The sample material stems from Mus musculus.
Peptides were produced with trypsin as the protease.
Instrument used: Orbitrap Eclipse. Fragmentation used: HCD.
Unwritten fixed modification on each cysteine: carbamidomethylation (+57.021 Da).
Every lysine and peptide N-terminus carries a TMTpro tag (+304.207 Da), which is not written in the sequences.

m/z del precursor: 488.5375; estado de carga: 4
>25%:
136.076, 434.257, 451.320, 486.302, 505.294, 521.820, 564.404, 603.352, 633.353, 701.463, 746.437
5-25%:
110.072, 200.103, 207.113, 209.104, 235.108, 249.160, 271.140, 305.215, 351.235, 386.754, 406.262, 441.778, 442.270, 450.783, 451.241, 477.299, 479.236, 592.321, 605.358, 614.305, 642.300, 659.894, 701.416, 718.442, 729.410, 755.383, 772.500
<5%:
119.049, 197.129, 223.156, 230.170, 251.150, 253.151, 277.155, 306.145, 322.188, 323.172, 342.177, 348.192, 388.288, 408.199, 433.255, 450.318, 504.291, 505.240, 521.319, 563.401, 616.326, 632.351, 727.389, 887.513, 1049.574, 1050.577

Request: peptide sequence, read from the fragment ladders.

The neutral mass calculated from the precursor m/z 488.5375 and charge 4+ is 1950.121 Da.

y ladder (C-terminus first), start = water + proton (19.018):
y1 451.320: +432.302 = K(+304.21)
y2 564.404: +113.084 = L/I
y3 701.463: +137.059 = H
y4 772.500: +71.037 = A
Subtract the last y ion from the whole peptide (MH+): 1178.63 = an unassigned stretch

b series, N-terminal residue first, counted from a proton (1.007):
b1 434.257: +433.250 = E with the terminal +304.21
b2 505.294: +71.037 = A
b3 633.353: +128.059 = Q
b4 746.437: +113.084 = L/I

Given the precursor mass, the b ion at 746.437 and the y ion at 772.500 break bonds that are 433.20 apart: an unassigned stretch

Together the steps give EAQL[433.20]AHLK, with each open stretch written as its mass. Any L could be I.

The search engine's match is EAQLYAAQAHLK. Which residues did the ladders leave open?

433.20 = YAAQ (calculated 433.196)
Total: 1950.118 Da calculated, 1950.121 Da from the precursor.

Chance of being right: 0.99
Ions assigned: imm(H) at 110.072; imm(Y) at 136.076; internal AQ at 200.103; internal YA-CO at 207.113; internal AH at 209.104; internal HL-CO at 223.156; internal YA at 235.108; internal LY-CO at 249.160; internal HL at 251.150; internal AAQ at 271.140; internal LY at 277.155; intact tag at 305.215; internal YAA at 306.145; internal AHL at 322.188; internal AAQA at 342.177; internal LYA at 348.192; y(3) 2+ at 351.235; y(4) 2+ at 386.754; a(1) at 406.262; internal AQAH at 408.199; b(1) at 434.257; y(5)-NH3 2+ at 442.270; y(5) 2+ at 450.783; y(1) at 451.320; a(2) at 477.299; y(6) 2+ at 486.302; b(2) at 505.294; y(7) 2+ at 521.820; y(2) at 564.404; y(8) 2+ at 603.352; a(3) at 605.358; b(3)-NH3 at 616.326; b(3) at 633.353; y(9) 2+ at 659.894; y(3) at 701.463; a(4) at 718.442; b(4)-NH3 at 729.410; b(4) at 746.437; y(4) at 772.500